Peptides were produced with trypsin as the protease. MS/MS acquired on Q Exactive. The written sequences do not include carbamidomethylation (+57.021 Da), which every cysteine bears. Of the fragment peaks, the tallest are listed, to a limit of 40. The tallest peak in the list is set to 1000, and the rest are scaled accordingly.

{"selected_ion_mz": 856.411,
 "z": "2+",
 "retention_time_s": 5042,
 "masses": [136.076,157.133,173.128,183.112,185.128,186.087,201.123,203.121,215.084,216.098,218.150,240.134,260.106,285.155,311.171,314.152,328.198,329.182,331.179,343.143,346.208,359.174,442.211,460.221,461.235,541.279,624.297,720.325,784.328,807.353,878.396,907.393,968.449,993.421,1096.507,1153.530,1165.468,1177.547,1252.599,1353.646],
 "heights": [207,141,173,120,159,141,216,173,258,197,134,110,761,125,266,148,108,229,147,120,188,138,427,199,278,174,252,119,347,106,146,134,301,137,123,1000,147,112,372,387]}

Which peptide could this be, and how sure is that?
* GAMVTVGQLACYDQAK, 99%

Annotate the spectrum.
136.08 immonium Y | 157.13 int LA-CO | 185.13 int LA | 186.09 int GQ | 201.12 y2-NH3 | 218.15 y2 | 260.11 b3 | 285.16 int VGQ | 328.20 y3-H2O | 329.18 y3-NH3 | 331.18 a4 | 346.21 y3 | 359.17 b4 | 442.21 b5-H2O | 460.22 b5 | 461.24 y4 | 541.28 b6-H2O | 624.30 y5 | 784.33 y6 | 968.45 y8 | 1096.51 y9 | 1153.53 y10 | 1252.60 y11 | 1353.65 y12

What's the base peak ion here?
Peak m/z 1153.530 -> y10: the last 10 residues (GQLACYDQAK), charge 1+.

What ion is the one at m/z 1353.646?
m/z 1353.646 is due to y12, that is, the last 12 residues (TVGQLACYDQAK), charge 1+.

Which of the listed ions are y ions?
y2, y3, y4, y5, y6, y8, y9, y10, y11 and y12.